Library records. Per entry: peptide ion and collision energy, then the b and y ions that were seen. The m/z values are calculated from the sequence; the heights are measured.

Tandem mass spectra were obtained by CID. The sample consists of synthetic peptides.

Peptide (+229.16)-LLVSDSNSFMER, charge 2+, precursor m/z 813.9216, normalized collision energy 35
343.254,346 "b1"
456.338,423 "b2"
555.407,346 "b3"
582.270,38 "y4"
586.256,38 "y10^2"
642.439,77 "b4"
669.302,38 "y5"
757.466,808 "b5"
783.345,308 "y6"
844.498,38 "b6"
870.377,1000 "y7"
958.541,38 "b7"
985.404,77 "y8"
1045.573,77 "b8"
1072.436,539 "y9"
1171.505,385 "y10"
1192.641,77 "b9"
1284.589,461 "y11"
1323.682,77 "b10"
1452.724,154 "b11"

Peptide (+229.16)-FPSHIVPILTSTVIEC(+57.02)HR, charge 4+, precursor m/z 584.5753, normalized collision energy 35
301.129,10 "y4^2"
312.178,20 "y2"
349.695,480 "b4^2"
357.671,50 "y5^2"
377.239,40 "b1"
405.877,10 "y10^3"
406.237,580 "b5^2"
407.205,80 "y6^2"
455.771,250 "b6^2"
457.729,20 "y7^2"
472.209,140 "y3"
474.291,20 "b2"
475.922,90 "y12^3"
501.245,40 "y8^2"
504.297,30 "b7^2"
508.945,30 "y13^3"
546.640,30 "y14^3"
551.769,70 "y9^2"
560.839,90 "b8^2"
561.323,190 "b3"
592.326,10 "y15^3"
601.251,160 "y4"
608.311,90 "y10^2"
617.381,150 "b9^2"
621.337,10 "y16^3"
653.688,30 "y17^3"
664.853,30 "y11^2"
667.905,90 "b10^2"
698.382,150 "b4"
711.421,50 "b11^2"
713.380,1000 "y12^2"
714.335,540 "y5"
721.061,20 "b17^3"
761.945,30 "b12^2"
762.914,400 "y13^2"
811.466,40 "b5"
813.404,70 "y6"
819.456,130 "y14^2"
910.535,70 "b6"
914.451,30 "y7"
1001.483,20 "y8"
1012.558,10 "b16^2"
1102.531,20 "y9"

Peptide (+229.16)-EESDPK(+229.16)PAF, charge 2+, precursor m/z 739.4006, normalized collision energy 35
334.176,10 "y3"
359.213,30 "b1"
488.255,50 "b2"
572.816,250 "b6^2"
575.287,30 "b3"
621.343,10 "b7^2"
656.861,130 "b8^2"
690.314,1000 "b4"
691.434,200 "y4"
787.367,50 "b5"
788.487,830 "y5"
990.546,40 "y7"
1119.588,20 "y8"
1144.625,20 "b6"

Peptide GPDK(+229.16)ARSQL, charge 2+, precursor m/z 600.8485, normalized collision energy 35
347.193,10 "y3"
349.705,10 "b5^2"
427.756,150 "b6^2"
466.298,1000 "y6^2"
471.272,70 "b7^2"
503.294,30 "y4"
523.811,340 "y7^2"
535.301,230 "b8^2"
574.331,50 "y5"
627.366,20 "b4"
698.403,20 "b5"
1046.616,70 "y7"

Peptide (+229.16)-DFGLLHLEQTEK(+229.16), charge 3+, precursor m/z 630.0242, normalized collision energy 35
345.197,40 "b1"
376.276,170 "y1"
456.761,1000 "b6^2"
488.779,20 "y6^2"
492.266,10 "b2"
505.318,210 "y2"
513.303,200 "b7^2"
549.287,40 "b3"
557.309,70 "y7^2"
577.824,360 "b8^2"
606.366,330 "y3"
613.851,20 "y8^2"
641.853,280 "b9^2"
662.371,160 "b4"
670.393,20 "y9^2"
692.377,100 "b10^2"
698.904,10 "y10^2"
734.425,290 "y4"
756.898,100 "b11^2"
772.438,40 "y11^2"
775.455,630 "b5"
863.467,390 "y5"
912.514,110 "b6"
976.551,170 "y6"
1025.598,20 "b7"

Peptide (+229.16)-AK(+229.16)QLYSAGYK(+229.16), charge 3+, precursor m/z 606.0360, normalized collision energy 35
301.207,30 "b1"
329.736,70 "b2^2"
376.276,230 "y1"
393.766,310 "b3^2"
450.308,540 "b4^2"
459.250,10 "y6^2"
515.792,20 "y7^2"
531.839,1000 "b5^2"
539.339,190 "y2"
575.355,500 "b6^2"
579.821,60 "y8^2"
596.361,540 "y3"
610.874,70 "b7^2"
639.385,330 "b8^2"
658.465,50 "b2"
667.398,290 "y4"
720.916,130 "b9^2"
754.430,580 "y5"
758.450,180 "y9^2"
786.524,40 "b3"
899.608,50 "b4"
917.493,270 "y6"
1030.577,50 "y7"
1062.671,40 "b5"
1149.703,10 "b6"
1158.636,20 "y8"
1220.740,10 "b7"
1440.825,10 "b9"

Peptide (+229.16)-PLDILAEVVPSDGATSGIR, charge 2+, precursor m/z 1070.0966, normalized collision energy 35
432.257,20 "y4"
440.307,80 "b2"
530.275,10 "y11^2"
533.304,20 "y5"
555.334,920 "b3"
604.341,20 "y6"
644.331,50 "y13^2"
661.363,940 "y7"
668.418,340 "b4"
776.390,50 "y8"
781.502,460 "b5"
852.539,380 "b6"
863.422,50 "y9"
906.989,20 "y18^2"
960.474,1000 "y10"
981.582,710 "b7"
1059.543,140 "y11"
1080.650,540 "b8"
1158.611,320 "y12"
1179.719,850 "b9"
1276.771,20 "b10"
1287.654,230 "y13"
1358.691,360 "y14"
1471.775,270 "y15"
1478.830,250 "b12"
1584.859,420 "y16"
1606.889,10 "b14"
1699.886,70 "y17"
1812.970,20 "y18"
1965.074,30 "b18"

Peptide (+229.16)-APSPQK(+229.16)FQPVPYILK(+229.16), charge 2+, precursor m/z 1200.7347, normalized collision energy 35
376.276,80 "y1"
485.292,30 "b3"
489.360,110 "y2"
602.444,70 "y3"
607.869,10 "b7^2"
671.898,40 "b8^2"
710.403,20 "b5"
720.424,20 "b9^2"
765.507,20 "y4"
769.958,130 "b10^2"
846.037,50 "y10^2"
862.560,600 "y5"
900.016,90 "b12^2"
910.066,20 "y11^2"
956.558,170 "b13^2"
958.592,200 "y12^2"
961.628,10 "y6"
1013.101,110 "b14^2"
1050.635,1000 "y14^2"
1058.681,310 "y7"
1067.661,130 "b6"
1214.730,110 "b7"
1333.808,100 "y9"
1342.788,340 "b8"
1439.841,30 "b9"
1538.910,460 "b10"
1691.066,40 "y10"
1799.026,60 "b12"
1912.110,150 "b13"
1916.177,70 "y12"

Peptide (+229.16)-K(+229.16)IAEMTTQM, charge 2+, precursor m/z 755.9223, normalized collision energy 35
278.117,20 "y2"
379.165,20 "y3"
450.800,190 "b4^2"
516.320,150 "b5^2"
566.844,240 "b6^2"
587.428,90 "b1"
611.253,20 "y5"
617.367,360 "b7^2"
681.397,1000 "b8^2"
700.512,150 "b2"
740.295,50 "y6"
771.549,60 "b3"
900.592,100 "b4"
924.417,20 "y8"
1031.632,100 "b5"
1132.680,90 "b6"
1233.728,80 "b7"

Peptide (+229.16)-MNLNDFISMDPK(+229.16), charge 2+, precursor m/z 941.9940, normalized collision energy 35
361.211,10 "b1"
376.276,50 "y1"
473.328,1000 "y2"
475.254,40 "b2"
588.338,40 "b3"
702.381,30 "b4"
719.396,10 "y4"
806.428,50 "y5"
817.408,260 "b5"
919.512,30 "y6"
964.476,60 "b6"
1066.580,110 "y7"
1077.560,110 "b7"
1164.592,40 "b8"
1181.607,10 "y8"
1295.633,40 "b9"
1410.660,940 "b10"
1522.777,10 "y11"

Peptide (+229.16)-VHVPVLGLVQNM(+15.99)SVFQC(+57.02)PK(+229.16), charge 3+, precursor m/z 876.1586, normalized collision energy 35
317.183,10 "y3^2"
329.239,82 "b1"
331.713,31 "b4^2"
376.276,268 "y1"
381.247,31 "b5^2"
437.789,62 "b6^2"
454.747,41 "y5^2"
466.298,330 "b2"
473.328,711 "y2"
504.281,21 "y6^2"
522.842,258 "b8^2"
565.366,268 "b3"
572.376,134 "b9^2"
621.315,72 "y8^2"
633.359,557 "y3"
636.406,82 "b10^2"
662.419,31 "b4"
678.336,52 "y9^2"
693.427,237 "b11^2"
742.365,175 "y10^2"
761.418,392 "y4"
766.945,454 "b12^2"
791.900,124 "y11^2"
810.461,371 "b13^2"
848.442,299 "y12^2"
859.995,330 "b14^2"
908.486,845 "y5"
931.593,62 "b7"
933.494,567 "y14^2"
983.029,41 "y15^2"
997.558,1000 "b16^2"
1007.555,134 "y6"
1031.555,52 "y16^2"
1044.677,155 "b8"
1077.574,855 "b17^2"
1081.089,41 "y17^2"
1094.587,227 "y7"
1126.100,62 "b18^2"
1143.745,320 "b9"
1149.619,41 "y18^2"
1241.622,82 "y8"
1271.804,93 "b10"
1355.665,103 "y9"
1385.847,31 "b11"
1483.724,72 "y10"
1532.882,21 "b12"
1582.792,10 "y11"
1718.982,10 "b14"
1865.981,10 "y14"

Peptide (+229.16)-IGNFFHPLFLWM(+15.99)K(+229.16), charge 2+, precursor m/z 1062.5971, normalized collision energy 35
376.276,154 "y1"
473.261,38 "b6^2"
514.319,154 "b3"
523.311,77 "y2"
651.863,38 "b9^2"
661.387,192 "b4"
708.406,77 "b10^2"
709.390,154 "y3"
801.445,38 "b11^2"
808.456,346 "b5"
822.474,115 "y4"
891.474,77 "y12^2"
945.514,1000 "b6"
969.543,115 "y5"
1042.567,38 "b7"
1155.651,115 "b8"
1179.680,615 "y7"
1302.720,115 "b9"
1316.739,154 "y8"
1415.804,154 "b10"
1463.807,77 "y9"
1601.883,77 "b11"

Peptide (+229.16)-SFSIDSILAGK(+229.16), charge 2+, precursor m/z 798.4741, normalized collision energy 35
317.202,100 "b1"
376.276,110 "y1"
433.297,380 "y2"
464.271,120 "b2"
504.334,400 "y3"
523.326,50 "y8^2"
551.303,250 "b3"
617.418,510 "y4"
664.387,150 "b4"
730.502,130 "y5"
779.414,880 "b5"
817.534,1000 "y6"
866.446,290 "b6"
932.561,350 "y7"
979.530,320 "b7"
1045.646,130 "y8"
1092.614,360 "b8"
1132.677,190 "y9"
1163.651,250 "b9"
1220.672,60 "b10"
1279.746,120 "y10"